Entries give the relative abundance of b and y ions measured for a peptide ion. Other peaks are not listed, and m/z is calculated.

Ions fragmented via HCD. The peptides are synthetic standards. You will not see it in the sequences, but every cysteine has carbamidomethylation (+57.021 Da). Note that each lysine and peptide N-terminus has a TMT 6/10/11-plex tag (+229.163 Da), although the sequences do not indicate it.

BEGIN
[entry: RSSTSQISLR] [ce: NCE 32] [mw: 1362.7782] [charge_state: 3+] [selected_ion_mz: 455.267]
       mz intensity       Ion
-----------------------------
  175.119     10000       y1+
  193.639      1000      b1++
  288.203      1200       y2+
  331.195      1000      b4++
  375.235      4800       y3+
  438.740      7300      b6++
  446.248      2500      y8++
  488.319      5000       y4+
  495.283      3101      b7++
  538.799      6299      b8++
  595.341      2800      b9++
  616.378      2900       y5+
  703.410      3000       y6+
  876.474       800       b6+
  978.521       800       y9+
END

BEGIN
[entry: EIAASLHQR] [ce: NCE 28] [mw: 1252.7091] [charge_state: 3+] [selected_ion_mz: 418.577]
       mz intensity       Ion
-----------------------------
  175.119      1899       y1+
  220.622      5000      y3++
  277.164      1700      y4++
  303.178      3501       y2+
  320.680      2100      y5++
  356.198      1100      y6++
  359.213      1700       b1+
  391.717       300      y7++
  440.236     10000       y3+
  448.259       200      y8++
  472.297      4500       b2+
  476.277       500      b7++
  540.306       200      b8++
  543.334      6802       b3+
  553.320      3301       y4+
  614.371      4500       b4+
  640.353      3701       y5+
  701.403      4800       b5+
  711.390      1500       y6+
  782.427       400       y7+
  814.487      1000       b6+
END

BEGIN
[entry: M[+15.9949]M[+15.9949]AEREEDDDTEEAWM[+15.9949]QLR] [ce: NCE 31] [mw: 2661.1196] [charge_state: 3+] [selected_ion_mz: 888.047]
       mz intensity       Ion
-----------------------------
  175.119      5000       y1+
  595.278     10000       b3+
  627.271      6665      b8++
  684.784      6665      b9++
  742.298      8335     b10++
  749.376      1666       y5+
  820.413      3333       y6+
  857.343      3333     b12++
  921.864      3333     b13++
  949.456      3333       y7+
  957.383      3333     b14++
  969.910      1666     y15++
 1069.950      1666     y17++
 1179.546      8335       y9+
 1294.573      5000      y10+
 1409.600      5000      y11+
END

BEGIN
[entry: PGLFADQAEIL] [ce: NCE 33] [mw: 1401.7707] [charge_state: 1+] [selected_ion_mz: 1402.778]
       mz intensity       Ion
-----------------------------
  384.244      1600       b2+
  497.328      4099       b3+
  644.397      4399       b4+
  715.434      2400       b5+
  830.461     10000       b6+
  958.520      3799       b7+
 1029.557      3000       b8+
 1158.599      6099       b9+
 1271.683      2600      b10+
END

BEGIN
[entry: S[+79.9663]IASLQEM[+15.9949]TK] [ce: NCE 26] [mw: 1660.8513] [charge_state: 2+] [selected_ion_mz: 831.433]
       mz intensity       Ion
-----------------------------
  376.276     10000       y1+
  397.169      5898       b1+
  477.323      3701       y2+
  581.290      4199       b3+
  624.359      2000       y3+
  753.401      2000       y4+
  781.406      1000       b5+
  881.460      2900       y5+
  909.464      1100       b6+
  994.544      1200       y6+
 1038.507      1100       b7+
 1081.576      2300       y7+
 1152.613      2400       y8+
 1265.697      1100       y9+
END

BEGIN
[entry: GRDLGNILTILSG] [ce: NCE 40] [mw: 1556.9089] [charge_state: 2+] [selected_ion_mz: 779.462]
       mz intensity       Ion
-----------------------------
  163.071      1428       y2+
  276.155       476       y3+
  421.738      5713      b6++
  443.293       317       b2+
  478.280      6509      b7++
  534.822      9365      b8++
  558.320      1111       b3+
  585.346     10000      b9++
  641.888      1428     b10++
  698.430       159     b11++
  728.425       159       b5+
  842.468      1746       b6+
  955.552      1270       b7+
 1068.636       793       b8+
 1169.684      1111       b9+
 1282.768       159      b10+
END

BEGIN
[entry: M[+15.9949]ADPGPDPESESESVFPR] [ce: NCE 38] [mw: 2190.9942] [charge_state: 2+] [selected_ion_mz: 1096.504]
       mz intensity       Ion
-----------------------------
  175.119       700       y1+
  272.172      1400       y2+
  377.206      1100       b1+
  419.240       700       y3+
  448.243       400       b2+
  518.309       400       y4+
  563.270      3201       b3+
  605.341      2300       y5+
  632.296       200     y11++
  717.344       400       b5+
  734.383       300       y6+
  815.373       300     y15++
  821.415      1801       y7+
  929.424       800       b7+
  950.458       400       y8+
 1037.490      1300       y9+
 1263.585     10000      y11+
 1378.612       100      y12+
 1475.665       200      y13+
 1532.686       100      y14+
 1629.739      2200      y15+
END

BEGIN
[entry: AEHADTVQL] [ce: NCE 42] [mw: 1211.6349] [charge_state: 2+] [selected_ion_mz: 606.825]
       mz intensity       Ion
-----------------------------
  132.102       500       y1+
  260.160       300       y2+
  301.207       700       b1+
  319.677      1801      b4++
  377.190     10000      b5++
  427.714      1700      b6++
  430.250      4700       b2+
  477.248       100      b7++
  567.309      2900       b3+
  638.346       800       b4+
  753.373      1899       b5+
  854.421       600       b6+
  953.489       100       b7+
END

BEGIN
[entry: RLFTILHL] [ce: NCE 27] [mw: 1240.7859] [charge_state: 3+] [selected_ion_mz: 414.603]
       mz intensity       Ion
-----------------------------
  132.102       600       y1+
  193.639       100      b1++
  269.161       900       y2+
  374.239       400      b4++
  382.245       100       y3+
  430.781      2400      b5++
  487.323     10000      b6++
  555.853      1500      b7++
  596.377       100       y5+
  747.471       100       b4+
  860.556       600       b5+
  973.640       500       b6+
END

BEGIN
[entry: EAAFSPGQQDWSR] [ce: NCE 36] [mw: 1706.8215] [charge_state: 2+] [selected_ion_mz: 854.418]
       mz intensity       Ion
-----------------------------
  175.119      3301       y1+
  262.151       900       y2+
  359.213      6001       b1+
  430.250      4800       b2+
  448.230     10000       y3+
  487.228       200      y8++
  501.287      6201       b3+
  563.257       700       y4+
  648.355      4199       b4+
  735.387      4900       b5+
  819.374       200       y6+
  832.440       100       b6+
  876.396       400       y7+
  889.462       500       b7+
  973.449      2600       y8+
 1017.520       600       b8+
 1060.481      1400       y9+
 1145.579       200       b9+
 1207.549      1100      y10+
 1260.606      1100      b10+
 1278.586      1000      y11+
 1349.623      1700      y12+
 1533.717       400      b12+
END

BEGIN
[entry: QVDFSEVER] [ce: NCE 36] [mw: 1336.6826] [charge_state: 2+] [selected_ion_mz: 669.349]
       mz intensity       Ion
-----------------------------
  175.119      7798       y1+
  304.162       600       y2+
  358.229      5200       b1+
  403.230      3000       y3+
  457.297      2100       b2+
  532.273       400       y4+
  572.324      8599       b3+
  619.305      1000       y5+
  719.393      2300       b4+
  766.373     10000       y6+
  806.425      2200       b5+
  881.400      2300       y7+
  935.467      7500       b6+
  980.468      3999       y8+
 1034.536      2100       b7+
 1163.578      2600       b8+
END

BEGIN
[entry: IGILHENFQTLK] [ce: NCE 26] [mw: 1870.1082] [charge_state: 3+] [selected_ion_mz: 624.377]
       mz intensity       Ion
-----------------------------
  343.254       400       b1+
  359.737       200      y4++
  376.276      5098       y1+
  382.255      3701      b5++
  400.276       200       b2+
  433.271       700      y5++
  446.776      6699      b6++
  489.360      5400       y2+
  490.292       700      y6++
  503.798      9600      b7++
  513.360      1400       b3+
  554.814       700      y7++
  577.332      7598      b8++
  590.407     10000       y3+
  623.343      1300      y8++
  626.444      4299       b4+
  641.361      8101      b9++
  679.885       200      y9++
  691.885      2900     b10++
  718.466      6401       y4+
  748.427       700     b11++
  763.503      2200       b5+
  764.938       400     y11++
  865.534      3101       y5+
  892.545       800       b6+
  979.577      3000       y6+
 1006.588       500       b7+
 1108.620      1100       y7+
 1153.657       300       b8+
END